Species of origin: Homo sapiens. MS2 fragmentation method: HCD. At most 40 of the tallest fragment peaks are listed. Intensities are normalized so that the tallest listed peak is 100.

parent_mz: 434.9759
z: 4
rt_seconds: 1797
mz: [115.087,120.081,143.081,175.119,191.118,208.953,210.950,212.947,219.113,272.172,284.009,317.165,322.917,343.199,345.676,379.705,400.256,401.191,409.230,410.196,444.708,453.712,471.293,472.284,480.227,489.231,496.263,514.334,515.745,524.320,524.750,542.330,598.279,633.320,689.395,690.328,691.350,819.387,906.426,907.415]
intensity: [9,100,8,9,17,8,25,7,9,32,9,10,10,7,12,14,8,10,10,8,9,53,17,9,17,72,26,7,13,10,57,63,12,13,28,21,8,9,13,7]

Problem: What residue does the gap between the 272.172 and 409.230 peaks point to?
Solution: The residue mass of histidine (H) is 137.059, which matches the gap of 137.058.

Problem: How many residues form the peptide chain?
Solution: Residues: 17.

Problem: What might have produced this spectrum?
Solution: KATVAAFAASEGHSHPR
Conf.: very high
Other possibilities: none in contention

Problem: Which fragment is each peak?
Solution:
ion	m/z
AA-CO internal	115.087
immonium F	120.081
AA internal	143.081
y1	175.119
AF-CO internal	191.118
AF internal	219.113
y2	272.172
y5^2+	317.165
ATVA internal	343.199
y6^2+	345.676
b4	400.256
y7-H2O^2+	401.191
y3	409.230
y7^2+	410.196
y8-H2O^2+	444.708
y8^2+	453.712
b5	471.293
y9-H2O^2+	480.227
y9^2+	489.231
y4	496.263
a6	514.334
y10-H2O^2+	515.745
b6-H2O	524.320
y10^2+	524.750
b6	542.330
y11^2+	598.279
y5	633.320
b7	689.395
y7	819.387
y8	906.426

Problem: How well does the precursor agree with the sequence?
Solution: Taking 434.9761 as the calculated m/z, the error equals -0.5 ppm.

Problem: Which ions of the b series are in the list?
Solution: b4, b5, b6 and b7.

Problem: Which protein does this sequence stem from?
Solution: Protein lin-7 homolog A (LIN7A, O14910), residues 91 to 107 (not unique: other genes encoding it, 1).